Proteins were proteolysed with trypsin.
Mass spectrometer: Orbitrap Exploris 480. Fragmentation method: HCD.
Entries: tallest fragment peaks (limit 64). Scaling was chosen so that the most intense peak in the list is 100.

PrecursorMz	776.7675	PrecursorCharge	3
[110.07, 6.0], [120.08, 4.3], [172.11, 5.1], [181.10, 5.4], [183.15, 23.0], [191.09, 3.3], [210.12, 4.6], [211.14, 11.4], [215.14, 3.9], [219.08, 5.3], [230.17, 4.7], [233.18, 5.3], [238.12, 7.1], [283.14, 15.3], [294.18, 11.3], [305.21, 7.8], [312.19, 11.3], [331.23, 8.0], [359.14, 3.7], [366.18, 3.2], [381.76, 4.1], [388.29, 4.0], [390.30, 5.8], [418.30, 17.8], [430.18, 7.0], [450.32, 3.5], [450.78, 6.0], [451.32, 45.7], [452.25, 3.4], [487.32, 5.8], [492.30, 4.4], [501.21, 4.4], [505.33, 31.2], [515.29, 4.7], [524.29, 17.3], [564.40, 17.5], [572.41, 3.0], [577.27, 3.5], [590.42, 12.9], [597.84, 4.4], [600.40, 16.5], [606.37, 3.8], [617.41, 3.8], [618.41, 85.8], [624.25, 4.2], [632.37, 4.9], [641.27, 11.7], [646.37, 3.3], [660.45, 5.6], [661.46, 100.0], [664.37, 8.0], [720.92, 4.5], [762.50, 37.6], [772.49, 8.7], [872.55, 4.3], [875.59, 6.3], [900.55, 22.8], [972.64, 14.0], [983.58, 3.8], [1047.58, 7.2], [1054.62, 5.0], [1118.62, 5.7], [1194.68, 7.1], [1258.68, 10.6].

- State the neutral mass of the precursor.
  The expression (m/z − 1.00728) × 3 evaluates to 2327.281 Da.

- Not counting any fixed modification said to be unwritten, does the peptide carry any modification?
  Yes, the peptide has a TMTpro tag on the N-terminus, oxidation on M7, phosphorylation on T10 and a TMTpro tag on K16.

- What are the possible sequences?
  [+304.2071]-ISLPGQM[+15.9949]AGT[+79.9663]PITPLK[+304.2071] (prob. 99%)

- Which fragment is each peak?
  - y1, 451.32
- y2, 564.40
- y3, 661.46
- y3++, 331.23
- y4, 762.50
- y4++, 381.76
- y5, 875.59
- y6, 972.64
- b1, 418.30
- b2, 505.33
- b3, 618.41
- b5, 772.49
- b6, 900.55
- b7, 1047.58
- b8, 1118.62
- b2-H2O, 487.32
- b3-H2O, 600.40
- b7-CH4SO, 983.58
- b8-CH4SO, 1054.62
- b10-H3PO4, 1258.68
- a1, 390.30
- a3, 590.42
- a6, 872.55
- int LP-CO, 183.15
- int M[+15.9949]A-CO, 191.09
- int LP, 211.14
- int IT, 215.14
- int M[+15.9949]A, 219.08
- int PGQ, 283.14
- int PIT-H2O, 294.18
- int PIT, 312.19
- int PGQM[+15.9949], 430.18
- int PGQM[+15.9949]A, 501.21
- intact tag, 305.21

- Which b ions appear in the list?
  b1, b2, b3, b5, b6, b7 and b8.

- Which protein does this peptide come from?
  Golgi reassembly-stacking protein 2 (GORASP2, Q9H8Y8), residues 213 to 228.